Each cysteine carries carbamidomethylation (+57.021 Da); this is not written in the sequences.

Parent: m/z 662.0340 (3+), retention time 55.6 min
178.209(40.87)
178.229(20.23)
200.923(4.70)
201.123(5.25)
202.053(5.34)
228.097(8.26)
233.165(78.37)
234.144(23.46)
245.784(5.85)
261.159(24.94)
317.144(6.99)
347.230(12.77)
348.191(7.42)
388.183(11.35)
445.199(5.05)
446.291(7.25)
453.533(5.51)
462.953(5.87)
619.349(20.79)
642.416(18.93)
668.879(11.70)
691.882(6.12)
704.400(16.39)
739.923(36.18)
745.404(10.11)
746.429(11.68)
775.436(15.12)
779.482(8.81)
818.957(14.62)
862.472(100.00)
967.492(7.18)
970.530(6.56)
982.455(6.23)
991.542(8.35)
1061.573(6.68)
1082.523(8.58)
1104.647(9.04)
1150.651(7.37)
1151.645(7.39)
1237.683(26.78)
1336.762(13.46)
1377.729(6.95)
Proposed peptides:
#1 FLSSAAAVSK(gg)EHPVVISK - near certain
Molecular formula: C89H146N24O27
Calculated monoisotopic mass: 1983.0789 Da
Precursor error: +0.6 ppm
Matched intensity: 70%
Backbone bonds with an ion: 13 of 17
Species: Homo sapiens
Precursor neutral mass: 1983.080 Da
Order taken from the database: F1-L2, K10-E11, P13-V14, S17-K18
Marked peaks: 234.144 is y2, 347.230 is y3, 446.291 is y4, 642.416 is y6, 779.482 is y7, 1150.651 is y9, 1237.683 is y10, 619.349 is y10++, 1336.762 is y11, 668.879 is y11++, 704.400 is y12++, 739.923 is y13++, 775.436 is y14++, 818.957 is y15++, 862.472 is y16++, 261.159 is b2, 348.191 is b3, 233.165 is a2, 201.123 is int. LS, 317.144 is int. SSAA, 1151.645 is y9 isotope

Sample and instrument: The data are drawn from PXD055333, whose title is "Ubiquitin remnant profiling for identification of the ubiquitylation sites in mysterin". Sample origin: Homo sapiens. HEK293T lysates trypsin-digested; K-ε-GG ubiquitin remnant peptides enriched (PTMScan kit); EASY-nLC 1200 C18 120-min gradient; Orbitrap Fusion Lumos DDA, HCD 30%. Sample conditions: strain: HEK293T; material: cells; genotype: mysterin RING finger mutant (H4014N) overexpression; extract: K-ε-GG ubiquitin remnant peptide enrichment. Protease for the digest: trypsin. Spectra were acquired by HCD fragmentation; the instrument was Orbitrap Fusion Lumos.